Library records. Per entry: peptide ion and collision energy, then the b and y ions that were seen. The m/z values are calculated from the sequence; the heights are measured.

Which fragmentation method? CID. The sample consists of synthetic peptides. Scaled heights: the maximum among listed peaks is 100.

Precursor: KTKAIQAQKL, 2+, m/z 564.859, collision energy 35
230.150[6] [b2]  260.197[13] [y2]  358.245[2] [b3]  371.235[3] [b7²⁺]  429.282[6] [b4]
435.264[2] [b8²⁺]  450.287[8] [y8²⁺]  499.311[100] [b9²⁺]  500.811[46] [y9²⁺]  542.366[21] [b5]
587.351[6] [y5]  670.425[10] [b6]  700.435[9] [y6]  741.462[11] [b7]  771.472[18] [y7]
869.520[40] [b8]  899.567[12] [y8]  1000.615[17] [y9]

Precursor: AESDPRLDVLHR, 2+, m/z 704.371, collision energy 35
201.087[1] [b2]  288.119[1] [b3]  312.178[1] [y2]  385.196[1] [b7²⁺]  403.146[1] [b4]
425.262[1] [y3]  454.775[1] [y7²⁺]  492.243[1] [b9²⁺]  500.199[1] [b5]  503.301[100] [y8²⁺]
524.330[7] [y4]  604.331[3] [y10²⁺]  617.315[1] [b11²⁺]  639.357[1] [y5]  656.300[1] [b6]
752.441[2] [y6]  769.384[1] [b7]  884.411[4] [b8]  908.542[1] [y7]  983.479[1] [b9]
1005.595[1] [y8]  1096.563[1] [b10]  1120.622[1] [y9]  1207.654[1] [y10]  1233.622[2] [b11]

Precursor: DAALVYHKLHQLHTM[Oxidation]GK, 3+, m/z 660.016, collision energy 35
187.071[2] [b2]  204.134[1] [y2]  226.612[1] [y4²⁺]  258.108[28] [b3]  295.142[1] [y5²⁺]
351.170[2] [y3]  351.684[1] [y6²⁺]  371.193[20] [b4]  385.695[1] [b7²⁺]  415.713[1] [y7²⁺]
449.743[1] [b8²⁺]  452.217[7] [y4]  470.261[9] [b5]  484.243[7] [y8²⁺]  506.285[1] [b9²⁺]
540.785[6] [y9²⁺]  574.814[27] [b10²⁺]  589.276[9] [y5]  604.832[11] [y10²⁺]  633.324[11] [b6]
638.844[100] [b11²⁺]  673.362[17] [y11²⁺]  695.385[11] [b12²⁺]  702.360[7] [y6]  754.893[90] [y12²⁺]
763.915[6] [b13²⁺]  770.383[2] [b7]  804.427[80] [y13²⁺]  814.439[3] [b14²⁺]  830.419[11] [y7]
860.969[32] [y14²⁺]  887.956[7] [b15²⁺]  896.488[19] [y15²⁺]  898.478[4] [b8]  916.467[4] [b16²⁺]
967.478[4] [y8]  1011.562[3] [b9]  1080.562[3] [y9]  1148.621[2] [b10]  1208.657[1] [y10]
1276.680[1] [b11]  1389.764[1] [b12]

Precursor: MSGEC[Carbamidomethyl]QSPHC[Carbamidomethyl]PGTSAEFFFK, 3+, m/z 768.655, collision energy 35
219.080[2] [b2]  221.128[1] [y3²⁺]  276.101[2] [b3]  294.181[1] [y2]  359.184[1] [y5²⁺]
405.144[5] [b4]  438.219[1] [y7²⁺]  441.250[1] [y3]  507.692[3] [b9²⁺]  517.253[1] [y9²⁺]
565.174[3] [b5]  565.779[12] [y10²⁺]  587.707[12] [b10²⁺]  588.318[7] [y4]  636.234[3] [b11²⁺]
645.795[13] [y11²⁺]  664.744[1] [b12²⁺]  693.233[7] [b6]  714.324[25] [y12²⁺]  715.268[6] [b13²⁺]
717.361[3] [y5]  762.851[1] [y13²⁺]  780.265[2] [b7]  788.398[4] [y6]  794.303[1] [b15²⁺]
806.367[24] [y14²⁺]  858.824[2] [b16²⁺]  870.396[14] [y15²⁺]  875.430[6] [y7]  877.318[1] [b8]
932.358[5] [b17²⁺]  950.411[48] [y16²⁺]  976.477[4] [y8]  1005.893[5] [b18²⁺]  1014.377[14] [b9]
1014.933[14] [y17²⁺]  1033.499[3] [y9]  1043.443[100] [y18²⁺]  1079.427[8] [b19²⁺]  1086.959[66] [y19²⁺]
1130.552[24] [y10]  1174.407[3] [b10]  1290.582[5] [y11]  1328.482[1] [b12]  1524.694[1] [y13]
1611.726[1] [y14]

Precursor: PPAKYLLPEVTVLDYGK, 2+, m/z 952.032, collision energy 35
266.150[1] [b3]  367.198[17] [y3]  394.245[19] [b4]  482.225[9] [y4]  505.289[1] [b9²⁺]
512.271[1] [y9²⁺]  554.824[3] [b10²⁺]  557.308[4] [b5]  595.309[11] [y5]  605.348[2] [b11²⁺]
617.340[23] [y11²⁺]  654.882[2] [b12²⁺]  670.392[14] [b6]  694.377[10] [y6]  711.424[1] [b13²⁺]
755.414[9] [y13²⁺]  768.937[11] [b14²⁺]  783.476[69] [b7]  795.425[9] [y7]  819.461[3] [y14²⁺]
850.469[3] [b15²⁺]  854.980[3] [y15²⁺]  878.980[12] [b16²⁺]  880.529[3] [b8]  894.493[8] [y8]
1009.572[5] [b9]  1023.536[2] [y9]  1108.640[7] [b10]  1120.589[100] [y10]  1209.688[4] [b11]
1233.672[25] [y11]  1308.756[9] [b12]  1346.757[18] [y12]  1421.840[10] [b13]  1509.820[14] [y13]
1536.867[19] [b14]  1637.915[2] [y14]  1699.931[4] [b15]  1708.952[1] [y15]  1756.952[1] [b16]
1806.005[1] [y16]

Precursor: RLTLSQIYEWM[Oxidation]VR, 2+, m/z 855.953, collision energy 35
270.192[1] [b2]  274.187[3] [y2]  371.240[5] [b3]  421.223[1] [y3]  484.324[5] [b4]
488.285[3] [b8²⁺]  571.356[5] [b5]  607.302[39] [y4]  614.295[4] [y9²⁺]  645.846[3] [b10²⁺]
670.837[4] [y10²⁺]  699.415[13] [b6]  719.363[5] [b11²⁺]  721.361[8] [y11²⁺]  736.345[12] [y5]
812.499[31] [b7]  899.408[3] [y6]  975.562[13] [b8]  1012.492[6] [y7]  1104.605[100] [b9]
1140.551[1] [y8]  1227.583[4] [y9]  1290.684[12] [b10]  1340.667[2] [y10]  1437.719[5] [b11]
1441.714[2] [y11]  1536.788[12] [b12]  1554.798[6] [y12]

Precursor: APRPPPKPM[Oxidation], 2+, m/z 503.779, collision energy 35
166.053[7] [y1]  169.097[1] [b2]  211.629[1] [b4²⁺]  263.106[56] [y2]  293.157[1] [y5²⁺]
325.198[13] [b3]  372.729[5] [b7²⁺]  391.201[1] [y3]  419.734[3] [y7²⁺]  421.256[15] [b8²⁺]
422.251[1] [b4]  468.260[3] [y8²⁺]  488.254[10] [y4]  519.304[1] [b5]  585.307[1] [y5]
682.359[14] [y6]  744.452[100] [b7]  838.460[1] [y7]  841.504[1] [b8]

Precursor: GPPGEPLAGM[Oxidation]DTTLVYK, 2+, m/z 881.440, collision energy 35
252.134[1] [b3]  309.156[1] [b4]  310.176[6] [y2]  409.245[4] [y3]  438.198[28] [b5]
493.747[1] [y8²⁺]  522.258[2] [y9²⁺]  522.329[2] [y4]  535.251[1] [b6]  557.776[1] [y10²⁺]
614.318[1] [y11²⁺]  623.376[2] [y5]  648.335[9] [b7]  662.844[16] [y12²⁺]  719.372[18] [b8]
724.424[9] [y6]  727.366[1] [y13²⁺]  755.877[1] [y14²⁺]  776.394[2] [b9]  839.451[4] [y7]
852.929[5] [y16²⁺]  923.429[2] [b10]  986.486[3] [y8]  1038.456[7] [b11]  1043.508[28] [y9]
1114.545[18] [y10]  1139.504[1] [b12]  1227.629[3] [y11]  1240.551[3] [b13]  1324.682[100] [y12]
1353.635[7] [b14]  1452.704[15] [b15]  1453.724[9] [y13]  1510.746[7] [y14]  1607.799[21] [y15]
1615.767[3] [b16]

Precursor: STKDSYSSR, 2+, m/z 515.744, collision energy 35
175.119[5] [y1]  189.087[2] [b2]  262.151[2] [y2]  300.143[1] [y5²⁺]  317.182[4] [b3]
349.183[8] [y3]  357.656[1] [y6²⁺]  385.172[1] [b7²⁺]  421.704[100] [y7²⁺]  432.209[15] [b4]
472.228[18] [y8²⁺]  512.246[2] [y4]  599.278[38] [y5]  682.304[3] [b6]  714.305[76] [y6]
769.336[1] [b7]  842.400[16] [y7]  856.368[2] [b8]  943.448[1] [y8]